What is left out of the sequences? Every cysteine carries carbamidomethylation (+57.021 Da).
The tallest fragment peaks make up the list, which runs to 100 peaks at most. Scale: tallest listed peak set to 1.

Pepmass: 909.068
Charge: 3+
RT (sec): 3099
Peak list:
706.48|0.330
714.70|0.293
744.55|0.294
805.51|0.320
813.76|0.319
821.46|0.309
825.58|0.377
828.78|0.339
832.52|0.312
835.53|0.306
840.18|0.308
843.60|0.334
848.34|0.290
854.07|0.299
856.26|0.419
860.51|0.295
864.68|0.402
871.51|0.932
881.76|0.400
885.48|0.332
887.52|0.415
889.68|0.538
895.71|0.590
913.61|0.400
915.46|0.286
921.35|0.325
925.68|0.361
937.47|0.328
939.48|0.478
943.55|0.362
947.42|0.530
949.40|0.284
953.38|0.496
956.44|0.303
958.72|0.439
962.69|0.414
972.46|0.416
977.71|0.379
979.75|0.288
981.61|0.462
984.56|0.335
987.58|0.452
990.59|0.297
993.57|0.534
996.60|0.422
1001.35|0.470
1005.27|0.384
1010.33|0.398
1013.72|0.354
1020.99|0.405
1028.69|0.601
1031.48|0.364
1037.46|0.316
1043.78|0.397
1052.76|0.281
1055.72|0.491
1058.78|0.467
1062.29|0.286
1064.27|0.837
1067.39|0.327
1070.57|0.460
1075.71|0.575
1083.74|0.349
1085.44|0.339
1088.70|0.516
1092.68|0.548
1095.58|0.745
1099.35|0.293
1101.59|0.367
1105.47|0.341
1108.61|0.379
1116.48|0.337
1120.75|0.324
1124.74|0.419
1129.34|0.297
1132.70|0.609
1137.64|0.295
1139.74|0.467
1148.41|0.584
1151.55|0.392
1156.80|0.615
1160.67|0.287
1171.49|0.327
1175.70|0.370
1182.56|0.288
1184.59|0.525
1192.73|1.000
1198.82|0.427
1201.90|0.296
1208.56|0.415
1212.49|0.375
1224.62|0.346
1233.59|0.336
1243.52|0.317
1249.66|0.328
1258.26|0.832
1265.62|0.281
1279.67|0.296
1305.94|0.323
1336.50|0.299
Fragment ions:
706.48	y6+
821.46	y7+ +D
1212.49	y10+ +PYM
1028.69	y17++
1192.73	y20++ +AQE
1258.26	y21++ +M
1243.52	b11+
887.52	b15++
1132.70	b19++
Candidate sequences:
1) LPMAQENDDTQNRPYMDEDMLAK - 99%
Modified residues: none
Monoisotopic mass: 2724.1830 Da
Share of listed intensity explained: 12%
From protein: Secretogranin-2 (SCG2, A0A6J0TRH9)
Residues: 566-588
Protein's organism: Pogona vitticeps
Observed mass: 2724.182 Da
Order taken from the database: L1-P2, A4-E6, N7-Q11, N12-R13, P14-Y15, E18-D19, M20-K23

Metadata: The sample was sourced from Pogona vitticeps. Digestion enzyme: trypsin. The experiment used Orbitrap Fusion Lumos as its mass spectrometer. The fragment scans are low resolution (about ±0.5 m/z).